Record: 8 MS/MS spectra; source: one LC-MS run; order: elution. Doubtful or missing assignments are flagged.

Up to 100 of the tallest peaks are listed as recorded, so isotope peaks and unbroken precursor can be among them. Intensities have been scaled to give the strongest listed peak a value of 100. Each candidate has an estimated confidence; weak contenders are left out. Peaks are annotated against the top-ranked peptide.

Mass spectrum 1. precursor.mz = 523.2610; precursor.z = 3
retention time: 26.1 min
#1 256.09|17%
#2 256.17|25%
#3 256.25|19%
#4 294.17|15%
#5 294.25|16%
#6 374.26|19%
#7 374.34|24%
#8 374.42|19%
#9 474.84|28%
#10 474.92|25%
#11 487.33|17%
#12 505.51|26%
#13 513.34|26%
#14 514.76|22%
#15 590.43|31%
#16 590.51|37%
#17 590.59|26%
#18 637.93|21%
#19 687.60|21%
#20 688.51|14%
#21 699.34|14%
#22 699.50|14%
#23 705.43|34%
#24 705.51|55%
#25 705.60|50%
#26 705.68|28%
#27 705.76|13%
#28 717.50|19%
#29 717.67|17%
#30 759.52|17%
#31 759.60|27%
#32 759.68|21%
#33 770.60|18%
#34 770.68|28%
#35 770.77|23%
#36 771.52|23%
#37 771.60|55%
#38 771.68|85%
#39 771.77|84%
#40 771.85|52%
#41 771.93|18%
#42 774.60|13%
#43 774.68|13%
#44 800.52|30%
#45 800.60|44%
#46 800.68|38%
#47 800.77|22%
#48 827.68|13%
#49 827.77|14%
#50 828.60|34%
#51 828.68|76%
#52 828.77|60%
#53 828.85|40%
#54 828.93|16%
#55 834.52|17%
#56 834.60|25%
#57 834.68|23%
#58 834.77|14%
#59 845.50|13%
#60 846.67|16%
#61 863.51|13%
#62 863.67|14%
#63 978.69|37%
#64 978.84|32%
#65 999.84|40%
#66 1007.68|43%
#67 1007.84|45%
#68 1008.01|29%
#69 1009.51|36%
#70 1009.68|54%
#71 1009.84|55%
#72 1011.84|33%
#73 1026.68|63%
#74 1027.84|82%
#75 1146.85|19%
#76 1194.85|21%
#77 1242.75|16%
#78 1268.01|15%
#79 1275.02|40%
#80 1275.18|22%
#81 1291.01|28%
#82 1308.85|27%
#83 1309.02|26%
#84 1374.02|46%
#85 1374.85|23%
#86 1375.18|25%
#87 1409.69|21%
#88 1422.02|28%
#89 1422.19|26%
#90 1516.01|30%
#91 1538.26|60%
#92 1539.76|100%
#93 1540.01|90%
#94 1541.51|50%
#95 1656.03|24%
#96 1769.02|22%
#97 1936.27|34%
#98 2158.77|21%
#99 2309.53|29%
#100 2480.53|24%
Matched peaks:
  374.34 y4
  590.51 y6 +SE
  705.51 y7 +D
  834.60 y8 +E
  1146.85 y11 +PTN
  1275.02 y12 +K
  637.93 y12²⁺
  1374.02 y13 +V
  687.60 y13²⁺
  294.25 b2 +[+57.0215]-HV
  863.67 b7
  978.69 b8 +D
  1194.85 b10 +SE
  1308.85 b12 +GG
  1422.02 b13 +I
  717.50 b6-NH3
  846.67 b7-NH3
  474.84 y9²⁺ or b13³⁺
  1374.85 y13 13C
Shortlist: {"[+57.0215]-HVKPTNEDSEGGIK": "long shot", "H[+57.0215]VKPTNEDSEGGIK": "long shot"}
The peaks do not settle the modification site.
Observed mass: 1566.761 Da

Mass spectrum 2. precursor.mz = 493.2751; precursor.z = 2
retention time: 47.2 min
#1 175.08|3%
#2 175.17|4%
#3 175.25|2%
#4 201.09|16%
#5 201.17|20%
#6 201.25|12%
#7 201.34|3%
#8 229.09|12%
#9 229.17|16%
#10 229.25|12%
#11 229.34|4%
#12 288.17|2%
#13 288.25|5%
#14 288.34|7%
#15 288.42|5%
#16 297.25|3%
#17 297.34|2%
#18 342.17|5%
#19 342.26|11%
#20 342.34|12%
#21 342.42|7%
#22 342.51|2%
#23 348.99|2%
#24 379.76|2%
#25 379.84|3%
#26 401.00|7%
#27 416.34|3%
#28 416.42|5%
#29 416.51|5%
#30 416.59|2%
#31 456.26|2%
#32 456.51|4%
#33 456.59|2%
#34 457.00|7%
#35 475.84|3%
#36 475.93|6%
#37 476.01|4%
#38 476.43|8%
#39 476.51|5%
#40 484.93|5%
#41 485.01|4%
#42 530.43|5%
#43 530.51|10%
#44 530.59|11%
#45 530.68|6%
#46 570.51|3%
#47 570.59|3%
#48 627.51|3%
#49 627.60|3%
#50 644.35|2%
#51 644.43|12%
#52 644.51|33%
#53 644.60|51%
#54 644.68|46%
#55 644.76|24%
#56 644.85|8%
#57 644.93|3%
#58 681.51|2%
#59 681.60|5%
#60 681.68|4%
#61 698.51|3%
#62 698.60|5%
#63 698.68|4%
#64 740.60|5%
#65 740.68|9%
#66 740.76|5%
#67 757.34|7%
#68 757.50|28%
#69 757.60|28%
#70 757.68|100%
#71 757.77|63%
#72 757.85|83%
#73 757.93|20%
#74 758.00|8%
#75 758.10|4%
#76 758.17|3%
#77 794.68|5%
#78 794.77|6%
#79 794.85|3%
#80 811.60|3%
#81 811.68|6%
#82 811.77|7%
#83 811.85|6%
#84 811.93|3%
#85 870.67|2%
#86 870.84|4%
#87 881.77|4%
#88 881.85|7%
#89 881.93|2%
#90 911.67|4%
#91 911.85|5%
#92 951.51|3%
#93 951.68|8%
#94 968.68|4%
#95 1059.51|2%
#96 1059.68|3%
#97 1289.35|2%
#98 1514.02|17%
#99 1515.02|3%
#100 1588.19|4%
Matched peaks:
  175.17 y1 +R
  288.34 y2 +L
  416.51 y3 +Q
  530.59 y4 +N
  644.60 y5 +N
  757.68 y6 +I
  870.84 y7 +I
  229.17 b2 +DI
  342.34 b3 +I
  456.51 b4 +N
  570.51 b5 +N
  698.60 b6 +Q
  811.77 b7 +L
  627.60 y5-NH3
  740.68 y6-NH3
  681.60 b6-NH3
  794.68 b7-NH3
  201.17 a2
Shortlist: {"DIINNQLR": "very likely"}
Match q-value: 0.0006
Observed mass: 984.536 Da

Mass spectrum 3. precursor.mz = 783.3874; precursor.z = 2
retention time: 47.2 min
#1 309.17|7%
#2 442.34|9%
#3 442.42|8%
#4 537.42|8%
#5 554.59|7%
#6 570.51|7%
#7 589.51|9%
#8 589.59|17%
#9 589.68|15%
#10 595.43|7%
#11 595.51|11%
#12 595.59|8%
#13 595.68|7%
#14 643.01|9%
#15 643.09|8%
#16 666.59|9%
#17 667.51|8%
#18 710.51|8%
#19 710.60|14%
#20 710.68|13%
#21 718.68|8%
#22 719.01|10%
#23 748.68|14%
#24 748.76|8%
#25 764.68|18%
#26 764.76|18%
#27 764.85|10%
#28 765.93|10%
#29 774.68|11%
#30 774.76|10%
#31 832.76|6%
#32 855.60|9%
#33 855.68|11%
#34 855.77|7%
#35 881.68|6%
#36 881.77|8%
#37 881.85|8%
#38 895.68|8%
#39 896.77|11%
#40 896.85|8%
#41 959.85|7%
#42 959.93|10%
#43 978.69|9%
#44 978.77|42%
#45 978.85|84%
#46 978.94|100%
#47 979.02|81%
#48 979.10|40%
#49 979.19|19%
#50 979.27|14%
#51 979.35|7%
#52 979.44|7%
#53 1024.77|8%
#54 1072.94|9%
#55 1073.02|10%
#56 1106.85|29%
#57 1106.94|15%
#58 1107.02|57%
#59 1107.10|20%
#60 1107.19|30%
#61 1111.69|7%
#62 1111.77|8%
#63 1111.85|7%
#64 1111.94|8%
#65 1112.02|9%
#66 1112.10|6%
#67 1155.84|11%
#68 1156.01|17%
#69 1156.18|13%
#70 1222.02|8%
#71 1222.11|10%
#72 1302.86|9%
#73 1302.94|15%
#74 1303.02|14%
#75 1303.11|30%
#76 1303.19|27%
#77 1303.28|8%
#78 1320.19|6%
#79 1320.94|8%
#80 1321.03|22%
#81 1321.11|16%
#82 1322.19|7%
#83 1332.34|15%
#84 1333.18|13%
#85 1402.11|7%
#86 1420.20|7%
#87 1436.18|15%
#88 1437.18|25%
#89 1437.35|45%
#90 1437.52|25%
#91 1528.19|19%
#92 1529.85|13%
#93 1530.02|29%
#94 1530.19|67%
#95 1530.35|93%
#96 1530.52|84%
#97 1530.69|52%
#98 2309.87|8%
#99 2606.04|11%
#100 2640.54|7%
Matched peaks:
  589.59 y5
  718.68 y6 +E
  881.77 y7 +Y
  978.94 y8 +P
  1107.02 y9 +K
  1222.11 y10 +D
  1437.18 y12 +SQ
  1321.03 b11
  442.42 b4-H2O
  570.51 b5-H2O
  959.85 b8-H2O
  1072.94 b9-H2O
  1302.94 b11-H2O
  1402.11 b12-H2O
  774.68 p-H2O²⁺
Shortlist: {"ESQDKPYEITEVK": "very likely"}
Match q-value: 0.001
Observed mass: 1564.760 Da

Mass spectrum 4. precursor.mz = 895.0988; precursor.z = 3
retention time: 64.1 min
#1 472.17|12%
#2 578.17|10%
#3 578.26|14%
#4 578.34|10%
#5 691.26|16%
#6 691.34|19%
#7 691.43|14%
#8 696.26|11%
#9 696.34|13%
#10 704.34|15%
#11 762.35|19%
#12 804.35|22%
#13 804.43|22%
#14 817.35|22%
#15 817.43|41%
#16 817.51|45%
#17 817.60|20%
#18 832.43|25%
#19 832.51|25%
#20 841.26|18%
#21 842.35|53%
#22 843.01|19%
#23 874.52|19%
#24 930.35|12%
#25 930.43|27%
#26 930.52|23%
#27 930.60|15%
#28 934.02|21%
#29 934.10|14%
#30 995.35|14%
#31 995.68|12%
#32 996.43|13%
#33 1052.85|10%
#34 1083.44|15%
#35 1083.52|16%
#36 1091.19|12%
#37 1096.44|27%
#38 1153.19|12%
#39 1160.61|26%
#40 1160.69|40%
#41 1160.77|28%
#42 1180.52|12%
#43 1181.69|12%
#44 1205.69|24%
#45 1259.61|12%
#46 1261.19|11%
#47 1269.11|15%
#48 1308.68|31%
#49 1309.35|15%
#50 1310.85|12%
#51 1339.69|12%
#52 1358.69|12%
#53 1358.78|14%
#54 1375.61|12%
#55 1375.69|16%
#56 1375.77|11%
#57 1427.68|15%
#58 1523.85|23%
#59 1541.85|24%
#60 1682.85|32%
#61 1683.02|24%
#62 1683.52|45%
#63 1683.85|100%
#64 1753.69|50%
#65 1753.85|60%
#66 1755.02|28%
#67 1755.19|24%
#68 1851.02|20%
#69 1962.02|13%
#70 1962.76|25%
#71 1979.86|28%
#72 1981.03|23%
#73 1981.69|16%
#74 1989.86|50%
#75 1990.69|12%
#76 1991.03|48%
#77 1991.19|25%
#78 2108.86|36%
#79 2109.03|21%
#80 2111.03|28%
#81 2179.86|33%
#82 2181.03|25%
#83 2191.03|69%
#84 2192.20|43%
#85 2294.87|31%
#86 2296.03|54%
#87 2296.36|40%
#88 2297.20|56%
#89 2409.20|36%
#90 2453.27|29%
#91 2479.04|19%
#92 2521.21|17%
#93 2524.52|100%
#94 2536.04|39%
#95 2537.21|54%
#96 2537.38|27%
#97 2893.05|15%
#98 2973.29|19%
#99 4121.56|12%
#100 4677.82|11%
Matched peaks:
  817.51 y7
  930.43 y8 +L
  1160.69 y10 +TE
  1375.69 y12 +SQ
  1979.86 y17
  2108.86 y18 +E
  704.34 b5
  832.43 b6 +Q
  1180.52 b9 +YGQ
  1308.68 b10 +Q
  1523.85 b12 +SQ
  762.35 b12²⁺
  1753.85 b14 +TE
  934.02 b15²⁺ +L
  1091.19 b18²⁺ +NEA
  2296.03 b19 +D
  2409.20 b20 +I
  2537.38 b21 +Q
  1269.11 b21²⁺
  1358.78 y12-NH3
  1755.02 b14 13C
Shortlist: {"[+57.0215]-KFLEEQYGQQSQTELNEADIQK": "toss-up", "KFLEE[+57.0215]QYGQQSQTELNEADIQK": "long shot"}
The peaks do not settle the modification site.
Observed mass: 2682.275 Da

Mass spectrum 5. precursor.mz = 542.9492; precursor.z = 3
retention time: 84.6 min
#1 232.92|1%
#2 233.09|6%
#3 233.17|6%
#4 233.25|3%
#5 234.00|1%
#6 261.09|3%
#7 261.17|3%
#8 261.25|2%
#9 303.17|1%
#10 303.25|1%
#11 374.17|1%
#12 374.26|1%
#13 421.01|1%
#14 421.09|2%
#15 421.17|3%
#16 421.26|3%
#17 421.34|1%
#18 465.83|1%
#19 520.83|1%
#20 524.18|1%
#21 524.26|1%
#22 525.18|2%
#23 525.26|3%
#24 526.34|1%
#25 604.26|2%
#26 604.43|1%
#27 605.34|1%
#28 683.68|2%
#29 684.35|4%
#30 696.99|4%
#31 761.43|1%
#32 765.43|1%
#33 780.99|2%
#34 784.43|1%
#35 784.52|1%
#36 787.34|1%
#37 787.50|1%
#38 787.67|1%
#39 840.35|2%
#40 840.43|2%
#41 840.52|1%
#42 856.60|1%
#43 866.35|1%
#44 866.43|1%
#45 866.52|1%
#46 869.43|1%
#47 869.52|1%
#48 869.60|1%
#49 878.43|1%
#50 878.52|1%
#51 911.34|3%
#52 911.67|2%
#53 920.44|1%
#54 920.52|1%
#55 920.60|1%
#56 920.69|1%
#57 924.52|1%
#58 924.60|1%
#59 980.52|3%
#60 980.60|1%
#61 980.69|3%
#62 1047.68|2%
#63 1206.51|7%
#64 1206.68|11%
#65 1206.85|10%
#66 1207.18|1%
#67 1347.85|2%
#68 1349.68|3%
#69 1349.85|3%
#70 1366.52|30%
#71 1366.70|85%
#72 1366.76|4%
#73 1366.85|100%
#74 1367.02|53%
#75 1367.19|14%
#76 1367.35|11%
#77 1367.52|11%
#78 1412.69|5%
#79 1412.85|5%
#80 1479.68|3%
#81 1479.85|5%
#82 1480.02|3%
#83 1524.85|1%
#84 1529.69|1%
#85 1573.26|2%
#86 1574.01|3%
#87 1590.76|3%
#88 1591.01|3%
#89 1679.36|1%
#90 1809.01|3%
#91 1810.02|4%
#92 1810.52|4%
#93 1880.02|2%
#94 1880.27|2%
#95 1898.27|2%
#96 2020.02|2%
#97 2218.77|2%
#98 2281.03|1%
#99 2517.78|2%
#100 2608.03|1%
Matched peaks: nothing assigned
Shortlist: none found
Observed mass: 1625.826 Da

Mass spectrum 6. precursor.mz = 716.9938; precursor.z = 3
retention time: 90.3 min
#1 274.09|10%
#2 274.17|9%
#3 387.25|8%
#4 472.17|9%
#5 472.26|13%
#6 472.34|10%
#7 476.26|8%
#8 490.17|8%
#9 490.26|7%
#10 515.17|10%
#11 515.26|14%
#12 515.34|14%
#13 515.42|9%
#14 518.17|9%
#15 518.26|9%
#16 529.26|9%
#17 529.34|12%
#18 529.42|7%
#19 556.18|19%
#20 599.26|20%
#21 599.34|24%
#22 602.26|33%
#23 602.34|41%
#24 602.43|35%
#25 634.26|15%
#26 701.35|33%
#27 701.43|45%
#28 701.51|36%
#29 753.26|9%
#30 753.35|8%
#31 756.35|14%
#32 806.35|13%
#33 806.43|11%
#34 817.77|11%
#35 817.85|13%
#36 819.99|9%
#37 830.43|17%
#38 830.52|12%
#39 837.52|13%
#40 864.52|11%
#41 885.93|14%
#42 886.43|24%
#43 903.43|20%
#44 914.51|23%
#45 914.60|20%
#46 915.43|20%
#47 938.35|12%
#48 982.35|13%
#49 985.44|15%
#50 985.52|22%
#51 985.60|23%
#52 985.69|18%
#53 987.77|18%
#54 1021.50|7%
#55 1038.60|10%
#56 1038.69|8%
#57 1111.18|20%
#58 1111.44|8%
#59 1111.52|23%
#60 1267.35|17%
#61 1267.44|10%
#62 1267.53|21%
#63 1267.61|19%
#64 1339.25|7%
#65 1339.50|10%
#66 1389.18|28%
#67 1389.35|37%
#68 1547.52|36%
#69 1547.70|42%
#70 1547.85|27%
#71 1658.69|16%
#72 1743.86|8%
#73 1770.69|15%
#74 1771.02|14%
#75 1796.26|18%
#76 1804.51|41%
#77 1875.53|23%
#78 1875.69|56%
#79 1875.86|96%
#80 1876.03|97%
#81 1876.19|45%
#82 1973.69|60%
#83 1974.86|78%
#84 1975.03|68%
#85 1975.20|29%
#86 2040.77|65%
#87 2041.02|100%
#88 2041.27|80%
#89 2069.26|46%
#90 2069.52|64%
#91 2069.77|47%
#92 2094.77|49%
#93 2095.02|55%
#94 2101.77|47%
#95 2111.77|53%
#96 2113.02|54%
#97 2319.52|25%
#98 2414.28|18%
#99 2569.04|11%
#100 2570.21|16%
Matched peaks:
  274.09 y2 +VR
  387.25 y3 +L
  515.34 y4 +Q
  602.34 y5 +S
  701.43 y6 +V
  864.52 y7 +Y
  476.26 y8²⁺ +S
  1038.60 y9 +S
  753.26 b5
  982.35 b7 +DN
  1111.52 b8 +E
  556.18 b8²⁺
  1547.70 b12
  817.85 b13²⁺ +S
  1876.03 b15 +QL
  938.35 b15²⁺
  1975.03 b16 +V
  1021.50 y9-NH3
  1267.53 b10-H2O
  634.26 b10-H2O²⁺
Shortlist: {"[+57.0215]-VC[+57.0215]SWYDNESSYVSQLVR": "long shot"}
Observed mass: 2147.960 Da

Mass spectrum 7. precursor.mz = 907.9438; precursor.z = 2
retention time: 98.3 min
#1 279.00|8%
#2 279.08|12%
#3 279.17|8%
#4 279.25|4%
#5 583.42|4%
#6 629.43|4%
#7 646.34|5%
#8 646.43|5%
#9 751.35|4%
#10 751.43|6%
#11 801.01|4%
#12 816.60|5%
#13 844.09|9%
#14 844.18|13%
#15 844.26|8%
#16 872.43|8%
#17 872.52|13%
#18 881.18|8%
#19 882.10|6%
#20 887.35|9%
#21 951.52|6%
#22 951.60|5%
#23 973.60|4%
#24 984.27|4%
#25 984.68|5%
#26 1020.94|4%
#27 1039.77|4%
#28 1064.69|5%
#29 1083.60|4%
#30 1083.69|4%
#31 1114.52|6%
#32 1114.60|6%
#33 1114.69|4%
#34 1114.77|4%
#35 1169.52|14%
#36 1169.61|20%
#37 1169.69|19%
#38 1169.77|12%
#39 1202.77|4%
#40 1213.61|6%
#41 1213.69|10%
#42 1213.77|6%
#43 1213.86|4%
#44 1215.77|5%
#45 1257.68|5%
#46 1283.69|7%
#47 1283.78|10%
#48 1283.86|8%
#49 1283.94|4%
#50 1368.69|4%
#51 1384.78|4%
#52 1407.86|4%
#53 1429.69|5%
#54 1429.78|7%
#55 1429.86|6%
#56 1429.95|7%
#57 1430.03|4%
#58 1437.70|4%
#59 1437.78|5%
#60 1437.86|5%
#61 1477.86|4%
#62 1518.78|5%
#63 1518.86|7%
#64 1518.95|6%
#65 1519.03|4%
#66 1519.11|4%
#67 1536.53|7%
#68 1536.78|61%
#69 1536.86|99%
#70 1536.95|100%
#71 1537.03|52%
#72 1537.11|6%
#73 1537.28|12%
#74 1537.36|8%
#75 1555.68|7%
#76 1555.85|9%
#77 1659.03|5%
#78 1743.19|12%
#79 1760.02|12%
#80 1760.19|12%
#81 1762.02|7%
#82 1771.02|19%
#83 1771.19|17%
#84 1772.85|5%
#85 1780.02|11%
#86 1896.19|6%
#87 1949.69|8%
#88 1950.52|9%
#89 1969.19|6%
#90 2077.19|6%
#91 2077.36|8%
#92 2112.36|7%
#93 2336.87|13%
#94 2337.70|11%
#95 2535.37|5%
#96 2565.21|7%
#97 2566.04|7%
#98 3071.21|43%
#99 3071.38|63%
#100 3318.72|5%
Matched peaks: nothing assigned
Shortlist: no peptide assigned
Observed mass: 1813.873 Da

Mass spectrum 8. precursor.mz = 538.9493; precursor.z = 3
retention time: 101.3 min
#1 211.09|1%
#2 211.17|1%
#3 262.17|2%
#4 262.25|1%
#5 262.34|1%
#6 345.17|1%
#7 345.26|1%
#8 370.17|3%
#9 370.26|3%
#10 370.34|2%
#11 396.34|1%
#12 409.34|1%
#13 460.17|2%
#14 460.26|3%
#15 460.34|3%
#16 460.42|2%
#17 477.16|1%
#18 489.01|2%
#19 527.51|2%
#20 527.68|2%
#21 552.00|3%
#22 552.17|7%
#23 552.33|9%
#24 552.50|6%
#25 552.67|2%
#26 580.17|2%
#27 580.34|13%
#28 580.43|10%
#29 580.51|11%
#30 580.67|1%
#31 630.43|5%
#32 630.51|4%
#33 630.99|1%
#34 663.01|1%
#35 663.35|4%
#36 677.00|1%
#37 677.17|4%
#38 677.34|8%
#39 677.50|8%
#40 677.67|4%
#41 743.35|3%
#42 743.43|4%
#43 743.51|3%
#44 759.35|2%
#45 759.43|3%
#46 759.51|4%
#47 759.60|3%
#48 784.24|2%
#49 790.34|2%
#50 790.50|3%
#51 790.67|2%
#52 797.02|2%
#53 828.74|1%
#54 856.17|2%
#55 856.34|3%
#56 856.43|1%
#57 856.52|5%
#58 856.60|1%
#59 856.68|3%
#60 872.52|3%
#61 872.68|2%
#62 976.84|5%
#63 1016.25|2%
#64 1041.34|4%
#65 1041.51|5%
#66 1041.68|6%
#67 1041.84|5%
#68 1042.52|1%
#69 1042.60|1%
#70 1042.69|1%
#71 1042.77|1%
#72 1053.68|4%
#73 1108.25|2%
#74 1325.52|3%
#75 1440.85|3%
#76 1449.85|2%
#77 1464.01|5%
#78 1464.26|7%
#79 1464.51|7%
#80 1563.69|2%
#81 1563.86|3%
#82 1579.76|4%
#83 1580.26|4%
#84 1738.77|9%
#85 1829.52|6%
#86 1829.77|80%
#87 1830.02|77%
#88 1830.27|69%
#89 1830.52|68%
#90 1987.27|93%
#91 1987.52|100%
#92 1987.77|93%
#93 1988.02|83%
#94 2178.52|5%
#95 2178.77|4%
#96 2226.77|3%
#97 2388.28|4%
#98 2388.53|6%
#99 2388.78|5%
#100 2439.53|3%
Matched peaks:
  345.26 y3 +AVR
  460.26 y4 +D
  630.43 y6 +GL
  759.51 y7 +E
  872.52 y8 +L
  743.43 b7
  856.52 b8 +L
  1440.85 b14
Shortlist: {"DESAIQVLEGLDAVR": "long shot"}
Observed mass: 1613.826 Da

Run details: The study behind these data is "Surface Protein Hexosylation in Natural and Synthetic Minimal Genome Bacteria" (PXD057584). Organisms in this study: Mycoplasmoides genitalium G37 and Mycoplasma mycoides subsp. capri str. GM12. Experimental condition: strain: JCVI-Syn3A; material: membrane-enriched cell fraction; genotype: synthetic minimal genome; medium: SP4 medium with 3 mg/mL maltose; time: stationary phase; extract: trypsin/Lys-C digest, C18 cleanup. Peptides were generated by digestion with trypsin. Instrument used: LTQ Orbitrap Velos Pro. Fragments were measured at unit resolution, so match them within 0.5 m/z.